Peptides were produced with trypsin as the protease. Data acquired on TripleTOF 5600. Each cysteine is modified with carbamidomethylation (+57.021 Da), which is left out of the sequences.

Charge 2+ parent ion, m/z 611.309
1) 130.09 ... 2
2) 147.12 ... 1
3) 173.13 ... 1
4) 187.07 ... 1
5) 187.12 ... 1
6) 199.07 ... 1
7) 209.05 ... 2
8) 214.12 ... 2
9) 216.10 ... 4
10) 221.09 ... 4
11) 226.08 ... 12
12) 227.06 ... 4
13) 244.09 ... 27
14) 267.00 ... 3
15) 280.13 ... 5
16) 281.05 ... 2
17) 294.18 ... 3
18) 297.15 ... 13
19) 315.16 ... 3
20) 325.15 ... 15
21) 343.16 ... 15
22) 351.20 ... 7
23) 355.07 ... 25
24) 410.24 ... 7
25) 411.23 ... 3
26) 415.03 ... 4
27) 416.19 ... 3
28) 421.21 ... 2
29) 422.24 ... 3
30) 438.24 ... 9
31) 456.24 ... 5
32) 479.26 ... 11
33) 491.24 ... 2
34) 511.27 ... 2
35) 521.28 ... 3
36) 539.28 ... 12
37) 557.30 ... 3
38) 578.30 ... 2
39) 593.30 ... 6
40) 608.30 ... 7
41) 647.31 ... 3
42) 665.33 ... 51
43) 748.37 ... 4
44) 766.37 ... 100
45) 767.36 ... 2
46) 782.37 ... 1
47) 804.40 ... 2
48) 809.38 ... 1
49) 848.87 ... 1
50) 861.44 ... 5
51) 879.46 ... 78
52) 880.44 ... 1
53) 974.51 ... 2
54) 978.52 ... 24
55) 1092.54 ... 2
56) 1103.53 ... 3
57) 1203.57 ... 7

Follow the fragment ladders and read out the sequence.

The precursor appears at m/z 611.309 with charge 2+; its neutral mass is 1220.603 Da.

Here is the y series, read from the C-terminus and starting from water plus a proton (19.018):
y2 294.18: +275.16 = tentatively F + K, order unknown
y3 351.20: +57.02 = G
y4 422.24: +71.04 = A
y5 479.26: +57.02 = G
y6 608.30: +129.04 = E
y7 665.33: +57.03 = G
y8 766.37: +101.04 = T
y9 879.46: +113.09 = L/I
y10 978.52: +99.06 = V
End of the y ladder to MH+: 243.09 = tentatively D + Q, or E + N, or G + W, order unknown

Beginning at a proton (1.007), read the b ions from the N-terminus:
b2 244.09: +243.08 = tentatively D + Q, or E + N, or G + W, order unknown
b3 343.16: +99.07 = V
b4 456.24: +113.08 = L/I

These steps get as far as [gap 243.08]VLTGEGAG[gap 275.16], leaving the gaps open. L is written for L/I.

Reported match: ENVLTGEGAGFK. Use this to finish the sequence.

Gap 243.08 -> EN (243.086)
Gap 275.16 -> FK (275.163)
Total: 1220.604 Da calculated, 1220.603 Da from the precursor.

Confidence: near certain, 99%
Peak assignments: 130.09 [y(1)-NH3+]; 187.07 [internal GE]; 214.12 [internal NV]; 216.10 [a(2)+]; 226.08 [b(2)-H2O+]; 244.09 [b(2)+]; 294.18 [y(2)+]; 315.16 [a(3)+]; 325.15 [b(3)-H2O+]; 343.16 [b(3)+]; 351.20 [y(3)+]; 422.24 [y(4)+]; 438.24 [b(4)-H2O+]; 456.24 [b(4)+]; 479.26 [y(5)+]; 539.28 [b(5)-H2O+]; 608.30 [y(6)+]; 647.31 [y(7)-H2O+]; 665.33 [y(7)+]; 766.37 [y(8)+]; 782.37 [b(8)-H2O+]; 861.44 [y(9)-H2O+]; 879.46 [y(9)+]; 978.52 [y(10)+]